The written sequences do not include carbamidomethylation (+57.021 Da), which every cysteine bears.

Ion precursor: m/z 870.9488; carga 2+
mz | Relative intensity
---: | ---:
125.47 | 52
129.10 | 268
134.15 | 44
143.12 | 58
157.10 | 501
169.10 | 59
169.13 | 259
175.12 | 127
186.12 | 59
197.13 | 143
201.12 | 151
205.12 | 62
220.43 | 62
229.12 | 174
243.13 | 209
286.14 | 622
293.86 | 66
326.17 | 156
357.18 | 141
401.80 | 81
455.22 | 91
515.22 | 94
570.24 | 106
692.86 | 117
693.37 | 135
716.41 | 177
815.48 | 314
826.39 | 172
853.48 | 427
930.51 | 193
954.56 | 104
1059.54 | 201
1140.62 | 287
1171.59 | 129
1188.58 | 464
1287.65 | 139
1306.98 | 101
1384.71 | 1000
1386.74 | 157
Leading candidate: [Carbamyl]-LEAPVEEDVWEILR
Est. probability: 0.85
Monoisotopic mass: 1739.8730 Da | Precursor mass error: +5.8 ppm | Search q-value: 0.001 | Order not shown by the fragments: W10-L13
Assigned peaks: 129.10 = a_1; 157.10 = b_1; 169.10 = AP internal; 169.13 = PV-CO internal; 175.12 = y_1; 197.13 = PV internal; 201.12 = VE-CO internal; 229.12 = VE internal; 243.13 = EI internal; 286.14 = b_2; 326.17 = PVE internal; 357.18 = b_3; 455.22 = PVEE internal; 570.24 = PVEED internal; 692.86 = y_11²⁺; 693.37 = y_11²⁺+i; 716.41 = y_5; 815.48 = y_6; 930.51 = y_7; 1059.54 = y_8; 1188.58 = y_9; 1287.65 = y_10; 1384.71 = y_11

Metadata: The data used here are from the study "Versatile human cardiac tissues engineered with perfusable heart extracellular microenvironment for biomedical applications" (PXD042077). The sample material stems from Sus scrofa domesticus. Decellularized porcine heart extracellular matrix (HEM) hydrogel, used as a scaffold for engineered human cardiac tissues, was profiled by bottom-up proteomics. The design tests reproducibility across production batches from one donor (A#1–A#3) and across different donor hearts (A, B, C). Sample details: material: decellularized heart extracellular matrix hydrogel. The digest was prepared with trypsin. Instrument: Q Exactive HF; fragmentation: HCD.